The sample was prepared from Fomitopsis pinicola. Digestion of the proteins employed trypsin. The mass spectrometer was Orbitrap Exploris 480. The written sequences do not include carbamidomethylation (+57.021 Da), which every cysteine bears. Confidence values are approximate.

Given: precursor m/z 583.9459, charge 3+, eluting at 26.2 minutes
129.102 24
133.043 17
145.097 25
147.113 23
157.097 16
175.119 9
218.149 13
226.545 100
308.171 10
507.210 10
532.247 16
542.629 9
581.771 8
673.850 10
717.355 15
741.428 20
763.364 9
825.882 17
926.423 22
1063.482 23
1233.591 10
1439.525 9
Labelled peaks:
a2 129.102
Imm-C(cam) 133.043
y3^2 145.097
y1 147.113
b2 157.097
y2 218.149
int(AVH) 308.171
y10^2 532.247
y11^2 581.771
y13^2 673.850
y14^2 717.355
y8 763.364
y16^2 825.882
y9 926.423
y10 1063.482
y12 1233.591
Peptide call: VGCSIAVHYNADSSAAK 99%
Mods: only the fixed ones
Precursor mass error: +0.4 ppm
Bond coverage: 12 of 16
Precursor neutral mass: 1748.816 Da
Order taken from the database: N10-S14